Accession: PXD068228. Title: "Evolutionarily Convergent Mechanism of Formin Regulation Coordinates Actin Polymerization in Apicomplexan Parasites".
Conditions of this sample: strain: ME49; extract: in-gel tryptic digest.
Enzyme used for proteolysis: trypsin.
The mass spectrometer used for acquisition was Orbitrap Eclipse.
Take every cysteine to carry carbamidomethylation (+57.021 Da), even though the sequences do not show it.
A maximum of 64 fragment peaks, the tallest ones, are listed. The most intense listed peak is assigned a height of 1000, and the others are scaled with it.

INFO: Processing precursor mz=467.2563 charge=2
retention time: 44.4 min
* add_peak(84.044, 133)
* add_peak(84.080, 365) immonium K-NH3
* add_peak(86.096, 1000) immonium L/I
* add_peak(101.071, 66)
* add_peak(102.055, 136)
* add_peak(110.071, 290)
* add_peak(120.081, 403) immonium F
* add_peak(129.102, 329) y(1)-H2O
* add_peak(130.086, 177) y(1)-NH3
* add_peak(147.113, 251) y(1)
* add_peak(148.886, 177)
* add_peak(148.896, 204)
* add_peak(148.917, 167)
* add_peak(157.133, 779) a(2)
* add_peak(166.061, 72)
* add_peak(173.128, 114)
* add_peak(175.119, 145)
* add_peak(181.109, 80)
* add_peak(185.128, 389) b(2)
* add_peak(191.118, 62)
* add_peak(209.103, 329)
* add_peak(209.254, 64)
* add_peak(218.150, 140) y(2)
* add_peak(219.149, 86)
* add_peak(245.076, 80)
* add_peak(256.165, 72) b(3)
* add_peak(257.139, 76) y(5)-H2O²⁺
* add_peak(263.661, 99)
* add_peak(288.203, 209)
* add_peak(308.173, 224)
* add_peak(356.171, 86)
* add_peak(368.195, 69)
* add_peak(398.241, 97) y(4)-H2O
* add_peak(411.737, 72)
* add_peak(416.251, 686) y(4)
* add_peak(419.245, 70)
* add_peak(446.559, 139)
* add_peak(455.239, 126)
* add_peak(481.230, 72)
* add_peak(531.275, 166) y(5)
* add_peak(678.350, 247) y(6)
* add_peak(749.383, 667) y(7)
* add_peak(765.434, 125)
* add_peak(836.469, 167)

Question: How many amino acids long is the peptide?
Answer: The peptide is 9 residues long.

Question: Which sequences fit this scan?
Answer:
1. ALAFDPTAK	99%